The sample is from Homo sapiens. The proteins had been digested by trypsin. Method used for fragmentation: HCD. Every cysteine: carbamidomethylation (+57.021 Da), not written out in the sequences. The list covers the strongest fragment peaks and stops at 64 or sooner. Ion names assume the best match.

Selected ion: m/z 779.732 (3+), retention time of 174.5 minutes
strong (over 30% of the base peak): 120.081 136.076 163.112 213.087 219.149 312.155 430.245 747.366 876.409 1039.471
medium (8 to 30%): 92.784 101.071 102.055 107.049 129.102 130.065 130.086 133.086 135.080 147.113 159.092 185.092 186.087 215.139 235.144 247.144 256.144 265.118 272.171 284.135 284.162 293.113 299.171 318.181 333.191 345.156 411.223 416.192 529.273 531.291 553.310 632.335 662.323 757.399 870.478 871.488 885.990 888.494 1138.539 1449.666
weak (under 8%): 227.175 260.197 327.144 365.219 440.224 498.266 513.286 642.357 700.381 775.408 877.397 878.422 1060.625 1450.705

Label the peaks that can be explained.
y1 (147.113); y2 (333.191); y3 (430.245); y4 (531.291); y5 (632.335); y6 (747.366); y7 (876.409); y8 (1039.471); y9 (1138.539); b2 (247.144); b3 (318.181); b6 (662.323); b7 (775.408); b8 (888.494); y1-H2O (129.102); y1-NH3 (130.086); y4-H2O (513.286); b7-H2O (757.399); b8-H2O (870.478); a2 (219.149); internal PD-CO (185.092); internal PD (213.087); internal LL (227.175); internal YE-CO (265.118); internal YE (293.113); internal PDV (312.155); internal ASW-H2O (327.144); internal ASW (345.156); internal PDVV (411.223); internal ASWA (416.192); imm. E (102.055); imm. F (120.081); imm. Y (136.076); imm. W (159.092)

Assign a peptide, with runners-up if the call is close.
FVASWALLPDVVYEDTTPWK (confidence 0.99)